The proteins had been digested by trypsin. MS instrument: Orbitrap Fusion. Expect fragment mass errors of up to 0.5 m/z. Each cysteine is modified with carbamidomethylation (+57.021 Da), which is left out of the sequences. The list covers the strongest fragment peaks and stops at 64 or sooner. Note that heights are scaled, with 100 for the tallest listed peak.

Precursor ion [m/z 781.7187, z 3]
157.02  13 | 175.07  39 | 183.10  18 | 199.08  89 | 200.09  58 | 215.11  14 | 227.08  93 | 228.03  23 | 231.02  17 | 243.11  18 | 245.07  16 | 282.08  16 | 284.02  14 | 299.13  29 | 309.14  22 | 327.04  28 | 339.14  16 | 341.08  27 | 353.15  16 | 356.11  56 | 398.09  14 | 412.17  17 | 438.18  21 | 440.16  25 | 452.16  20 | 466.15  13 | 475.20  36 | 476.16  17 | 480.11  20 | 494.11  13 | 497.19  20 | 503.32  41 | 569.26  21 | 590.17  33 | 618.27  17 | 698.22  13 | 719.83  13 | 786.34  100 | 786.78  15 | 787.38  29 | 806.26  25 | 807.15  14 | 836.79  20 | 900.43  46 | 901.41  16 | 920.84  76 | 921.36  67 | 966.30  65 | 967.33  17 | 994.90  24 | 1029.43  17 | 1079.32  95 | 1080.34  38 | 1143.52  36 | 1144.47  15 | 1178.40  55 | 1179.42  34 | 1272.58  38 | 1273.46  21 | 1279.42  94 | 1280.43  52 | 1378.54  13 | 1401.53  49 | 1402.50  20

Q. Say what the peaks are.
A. 175.07 (y1), 475.20 (y3), 590.17 (y4), 353.15 (y5^2), 806.26 (y6), 966.30 (y7), 1079.32 (y8), 1178.40 (y9), 1279.42 (y10), 1378.54 (y11), 994.90 (y17^2), 1143.52 (y20^2), 157.02 (b2), 356.11 (b4), 339.14 (b4-NH3), 438.18 (b5-NH3), 807.15 (y6 isotope), 967.33 (y7 isotope), 1080.34 (y8 isotope), 1179.42 (y9 isotope), 1280.43 (y10 isotope)

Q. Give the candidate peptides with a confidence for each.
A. GVAQVLGPENVTVICTDDYHR
ID confidence: 0.99

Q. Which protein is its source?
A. Phosphoribulokinase/uridine kinase (Tery_1845, Q114H3), residues 24 to 44.

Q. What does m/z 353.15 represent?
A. The annotation at m/z 353.15 is y5^2, which stands for the last 5 residues (DDYHR), charge 2+.